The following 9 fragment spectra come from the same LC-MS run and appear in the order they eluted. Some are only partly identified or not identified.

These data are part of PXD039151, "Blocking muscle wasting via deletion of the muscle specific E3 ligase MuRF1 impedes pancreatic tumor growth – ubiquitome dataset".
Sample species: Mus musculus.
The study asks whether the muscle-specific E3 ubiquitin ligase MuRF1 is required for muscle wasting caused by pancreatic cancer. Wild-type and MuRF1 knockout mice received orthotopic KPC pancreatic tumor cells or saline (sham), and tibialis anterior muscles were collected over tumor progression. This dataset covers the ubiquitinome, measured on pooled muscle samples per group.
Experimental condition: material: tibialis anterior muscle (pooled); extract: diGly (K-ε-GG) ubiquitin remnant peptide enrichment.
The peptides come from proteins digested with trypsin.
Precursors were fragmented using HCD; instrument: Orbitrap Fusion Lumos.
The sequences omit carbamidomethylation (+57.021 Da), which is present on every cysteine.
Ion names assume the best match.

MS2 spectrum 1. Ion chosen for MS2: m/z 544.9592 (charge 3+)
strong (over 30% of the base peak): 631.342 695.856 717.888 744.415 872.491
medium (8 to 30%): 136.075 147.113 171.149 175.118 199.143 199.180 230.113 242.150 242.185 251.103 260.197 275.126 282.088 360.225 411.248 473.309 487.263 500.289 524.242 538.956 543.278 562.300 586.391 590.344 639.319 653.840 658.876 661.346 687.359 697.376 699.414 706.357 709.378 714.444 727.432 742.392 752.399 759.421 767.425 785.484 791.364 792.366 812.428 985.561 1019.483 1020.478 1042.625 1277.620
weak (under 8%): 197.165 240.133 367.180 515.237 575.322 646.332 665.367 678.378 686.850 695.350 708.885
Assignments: 147.11 = y1; 360.23 = y3; 473.31 = y4; 586.39 = y5; 714.44 = y6; 785.48 = y7; 1042.63 = y10; 590.34 = y11(2+); 658.88 = y12(2+); 524.24 = b9(2+); 515.24 = b9-H2O(2+); 538.96 = precursor-H2O(3+)
Sequence: NW(ox)HHGLSAQILNVK - fair

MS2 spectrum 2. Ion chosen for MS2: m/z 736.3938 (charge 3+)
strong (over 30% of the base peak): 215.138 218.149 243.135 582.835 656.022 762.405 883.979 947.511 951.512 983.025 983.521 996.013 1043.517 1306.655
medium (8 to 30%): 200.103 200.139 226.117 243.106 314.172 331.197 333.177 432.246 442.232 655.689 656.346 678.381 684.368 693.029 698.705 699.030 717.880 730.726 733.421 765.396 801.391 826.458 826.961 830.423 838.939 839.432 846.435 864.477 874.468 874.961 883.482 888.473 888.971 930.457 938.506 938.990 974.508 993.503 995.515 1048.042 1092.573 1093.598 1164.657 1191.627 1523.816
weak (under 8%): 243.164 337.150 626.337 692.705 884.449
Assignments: 218.15 = y2; 333.18 = y3; 432.25 = y4; 678.38 = y6; 864.48 = y8; 951.51 = y9; 1164.66 = y11; 582.84 = y11(2+); 1523.82 = y14; 762.41 = y14(2+); 826.46 = y15(2+); 883.48 = y16(2+); 947.51 = y17(2+); 983.03 = y18(2+); 655.69 = y18(3+); 698.71 = y19(3+); 243.14 = b2; 314.17 = b3; 442.23 = b4; 684.37 = b6; 1043.52 = b9; 765.40 = b14(2+); 838.94 = b15(2+); 888.47 = b16(2+); 995.52 = b18(2+); 200.14 = y2-H2O; 874.47 = y16-H2O(2+); 874.96 = y16-NH3(2+); 938.51 = y17-H2O(2+); 938.99 = y17-NH3(2+); 974.51 = y18-NH3(2+); 830.42 = b15-NH3(2+); 215.14 = a2; 730.73 = precursor-NH3(3+); 200.10 = int AQ; 656.02 = y18(3+)+i; 826.96 = y15(2+)+i; 883.98 = y16(2+)+i; 888.97 = b16(2+)+i; 983.52 = y18(2+)+i; 996.01 = b18(2+)+i
Sequence: IEAQNKPFDAK(me)SSVFVVDAK - good

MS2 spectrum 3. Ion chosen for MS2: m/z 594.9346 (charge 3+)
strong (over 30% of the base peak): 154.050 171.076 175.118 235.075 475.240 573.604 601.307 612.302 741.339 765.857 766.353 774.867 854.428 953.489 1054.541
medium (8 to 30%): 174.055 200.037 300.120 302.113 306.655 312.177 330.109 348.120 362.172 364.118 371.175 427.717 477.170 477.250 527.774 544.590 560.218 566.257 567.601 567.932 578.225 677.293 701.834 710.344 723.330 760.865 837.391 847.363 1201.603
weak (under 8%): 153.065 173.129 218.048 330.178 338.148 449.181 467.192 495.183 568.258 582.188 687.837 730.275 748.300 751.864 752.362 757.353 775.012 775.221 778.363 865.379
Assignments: 175.12 = y1; 312.18 = y2; 475.24 = y3; 612.30 = y4; 306.66 = y4(2+); 741.34 = y5; 371.18 = y5(2+); 854.43 = y6; 427.72 = y6(2+); 953.49 = y7; 477.25 = y7(2+); 1054.54 = y8; 527.77 = y8(2+); 1201.60 = y9; 601.31 = y9(2+); 710.34 = y10(2+); 774.87 = y11(2+); 235.08 = b2; 364.12 = b3; 582.19 = b4; 723.33 = y5-H2O; 362.17 = y5-H2O(2+); 837.39 = y6-NH3; 701.83 = y10-NH3(2+); 765.86 = y11-H2O(2+); 766.35 = y11-NH3(2+); 171.08 = b2-CH4SO; 300.12 = b3-CH4SO; 573.60 = precursor-CH4SO(3+); 330.11 = int EW(diox)-H2O; 348.12 = int EW(diox); 449.18 = int W(diox)FT-H2O; 467.19 = int W(diox)FT; 566.26 = int W(diox)FTV
Sequence: SM(ox)EW(diox)FTVIEHYHR - good

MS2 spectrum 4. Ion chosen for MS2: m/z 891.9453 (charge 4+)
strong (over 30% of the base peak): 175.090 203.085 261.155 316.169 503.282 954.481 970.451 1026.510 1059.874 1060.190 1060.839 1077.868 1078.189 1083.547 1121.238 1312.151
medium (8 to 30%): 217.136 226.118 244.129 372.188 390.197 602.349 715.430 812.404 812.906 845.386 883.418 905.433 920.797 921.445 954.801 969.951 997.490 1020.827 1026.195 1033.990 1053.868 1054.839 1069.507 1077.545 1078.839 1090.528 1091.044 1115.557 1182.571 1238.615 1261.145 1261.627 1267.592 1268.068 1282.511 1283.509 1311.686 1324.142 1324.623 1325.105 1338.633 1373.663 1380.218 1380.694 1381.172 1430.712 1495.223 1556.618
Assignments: 261.16 = y2; 390.20 = y3; 503.28 = y4; 602.35 = y5; 715.43 = y6; 1238.62 = y11; 812.40 = y14(2+); 905.43 = y16(2+); 969.95 = y17(2+); 1033.99 = y18(2+); 1090.53 = y19(2+); 1261.15 = y22(2+); 1311.69 = y23(2+); 1380.22 = y24(2+); 1430.71 = y25(2+); 1495.22 = y26(2+); 1059.87 = y28(3+); 1083.55 = y29(3+); 812.91 = y29(4+); 1121.24 = y30(3+); 203.09 = b2; 316.17 = b3; 244.13 = y2-NH3; 372.19 = y3-H2O; 1077.55 = y9-NH3; 1267.59 = b12-H2O; 175.09 = a2; 970.45 = y17(2+)+i
Sequence: AMIATSETHTELVIKEADRNDSGTYDLVLENK isolated at M+1 - firm

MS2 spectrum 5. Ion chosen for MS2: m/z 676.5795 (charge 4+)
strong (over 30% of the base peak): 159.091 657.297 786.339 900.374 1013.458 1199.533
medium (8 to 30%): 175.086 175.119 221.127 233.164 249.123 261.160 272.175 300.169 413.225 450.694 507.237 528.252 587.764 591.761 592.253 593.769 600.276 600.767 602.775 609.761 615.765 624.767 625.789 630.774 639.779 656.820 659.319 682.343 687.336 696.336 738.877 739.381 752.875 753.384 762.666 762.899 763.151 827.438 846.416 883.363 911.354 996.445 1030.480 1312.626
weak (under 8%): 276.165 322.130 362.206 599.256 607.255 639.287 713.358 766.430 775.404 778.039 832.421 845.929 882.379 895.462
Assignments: 175.12 = y1; 276.17 = y2; 413.23 = y3; 528.25 = y4; 657.30 = y5; 786.34 = y6; 900.37 = y7; 450.69 = y7(2+); 1013.46 = y8; 507.24 = y8(2+); 1199.53 = y9; 600.28 = y9(2+); 1312.63 = y10; 656.82 = y10(2+); 713.36 = y11(2+); 1030.48 = b8; 696.34 = b11(2+); 752.88 = b12(2+); 845.93 = b13(2+); 639.29 = y5-H2O; 882.38 = y7-H2O; 883.36 = y7-NH3; 996.45 = y8-NH3; 591.76 = y9-NH3(2+); 607.26 = b5-NH3; 687.34 = b11-H2O(2+); 221.13 = int TF-CO; 233.16 = int FL-CO; 249.12 = int TF; 261.16 = int FL; 272.18 = int IW-CO; 300.17 = int IW; 362.21 = int TFL; 159.09 = imm W
Sequence: GIW(ox)HNYDKTFLIWINEEDHTR - tentative; or GIWH(ox)NYDKTFLIWINEEDHTR - speculative
These differ only in where the modification sits.

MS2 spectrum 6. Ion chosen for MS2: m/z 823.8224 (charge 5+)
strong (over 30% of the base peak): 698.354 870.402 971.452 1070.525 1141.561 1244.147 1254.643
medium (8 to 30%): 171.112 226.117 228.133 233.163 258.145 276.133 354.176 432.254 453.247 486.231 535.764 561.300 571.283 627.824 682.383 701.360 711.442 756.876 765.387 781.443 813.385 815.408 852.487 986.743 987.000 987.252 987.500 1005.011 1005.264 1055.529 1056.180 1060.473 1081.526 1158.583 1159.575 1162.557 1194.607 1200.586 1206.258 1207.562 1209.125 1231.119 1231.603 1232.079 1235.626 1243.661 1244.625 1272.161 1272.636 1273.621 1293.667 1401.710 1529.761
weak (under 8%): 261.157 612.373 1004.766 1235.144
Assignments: 432.25 = y4; 561.30 = y5; 698.35 = y6; 813.39 = y7; 870.40 = y8; 971.45 = y9; 486.23 = y9(2+); 1070.53 = y10; 535.76 = y10(2+); 1141.56 = y11; 571.28 = y11(2+); 1254.64 = y12; 627.82 = y12(2+); 1401.71 = y13; 701.36 = y13(2+); 1529.76 = y14; 765.39 = y14(2+); 1162.56 = y21(2+); 1055.53 = y28(3+); 1206.26 = y32(3+); 171.11 = b2; 258.15 = b3; 852.49 = b8; 1244.15 = b22(2+); 1293.67 = b23(2+); 756.88 = y14-NH3(2+); 1235.14 = b22-H2O(2+); 1235.63 = b22-NH3(2+); 226.12 = int PQ; 228.13 = int QV; 233.16 = int FI-CO; 261.16 = int FI; 276.13 = int FQ; 354.18 = int PQQ; 453.25 = int PQQV
Sequence: VASLKPQQVSIQ(deam)FQVHYTTNTDVQFIAVTGDHESLGR - speculative; or VASLKPQQVSIQFQ(deam)VHYTTNTDVQFIAVTGDHESLGR - speculative; or VASLKPQQVSIQFQVHYTTN(deam)TDVQFIAVTGDHESLGR - speculative
These differ only in where the modification sits.

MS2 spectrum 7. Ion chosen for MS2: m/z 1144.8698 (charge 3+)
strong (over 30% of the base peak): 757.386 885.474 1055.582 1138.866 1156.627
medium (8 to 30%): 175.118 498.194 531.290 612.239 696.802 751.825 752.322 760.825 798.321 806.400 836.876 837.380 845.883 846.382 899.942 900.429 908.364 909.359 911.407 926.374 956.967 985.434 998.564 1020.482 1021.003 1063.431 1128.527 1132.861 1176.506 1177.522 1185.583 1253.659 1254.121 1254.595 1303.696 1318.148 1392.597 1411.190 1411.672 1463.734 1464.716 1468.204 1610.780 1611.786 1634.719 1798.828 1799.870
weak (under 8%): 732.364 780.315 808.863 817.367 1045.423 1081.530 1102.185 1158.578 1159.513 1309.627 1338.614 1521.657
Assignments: no ion series assigned
Sequence: no reliable match

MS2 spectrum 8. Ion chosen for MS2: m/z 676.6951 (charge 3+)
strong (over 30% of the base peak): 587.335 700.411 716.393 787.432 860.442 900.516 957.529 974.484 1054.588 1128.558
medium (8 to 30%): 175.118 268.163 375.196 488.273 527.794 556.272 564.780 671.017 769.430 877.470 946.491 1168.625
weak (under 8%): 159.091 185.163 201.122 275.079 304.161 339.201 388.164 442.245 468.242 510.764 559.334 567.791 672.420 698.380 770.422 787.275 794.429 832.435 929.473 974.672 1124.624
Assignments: 175.12 = y1; 304.16 = y2; 375.20 = y3; 488.27 = y4; 716.39 = y6; 787.43 = y7; 900.52 = y8; 957.53 = y9; 1054.59 = y10; 527.79 = y10(2+); 1168.63 = y11; 587.34 = b4; 700.41 = b5; 860.44 = b6; 974.48 = b7; 1128.56 = b9; 564.78 = b9(2+); 698.38 = y6-H2O; 769.43 = y7-H2O; 442.25 = y8-NH3(2+); 556.27 = b9-NH3(2+); 559.33 = a4; 672.42 = a5; 946.49 = a7; 671.02 = precursor-NH3(3+); 268.16 = int PGL; 275.08 = int CN; 339.20 = int PGLA; 388.16 = int LCN; 468.24 = int PGLAE; 159.09 = imm W
Sequence: RW(diox)LVLCNPGLAEVIAER - good

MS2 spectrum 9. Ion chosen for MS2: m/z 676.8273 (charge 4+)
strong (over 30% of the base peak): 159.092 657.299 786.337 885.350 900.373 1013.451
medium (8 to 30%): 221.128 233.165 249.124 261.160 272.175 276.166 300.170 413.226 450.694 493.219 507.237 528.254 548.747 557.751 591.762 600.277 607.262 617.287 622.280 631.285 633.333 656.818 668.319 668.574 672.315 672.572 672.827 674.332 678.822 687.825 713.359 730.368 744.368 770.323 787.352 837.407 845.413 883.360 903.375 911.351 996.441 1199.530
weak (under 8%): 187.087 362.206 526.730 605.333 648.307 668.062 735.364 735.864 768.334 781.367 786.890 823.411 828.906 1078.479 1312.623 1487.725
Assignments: 657.30 = y5; 786.34 = y6; 900.37 = y7; 450.69 = y7(2+); 1013.45 = y8; 507.24 = y8(2+); 648.31 = y20(4+); 768.33 = y6-H2O; 883.36 = y7-NH3; 996.44 = y8-NH3; 837.41 = b13-NH3(2+); 672.32 = precursor-NH3(4+); 672.57 = precursor-NH3(4+)+i; 672.83 = precursor-NH3(4+)+2i
Sequence: LNFLESK(gg)FSLHEMLNEM(ox)SEFK isolated at M+1 - tentative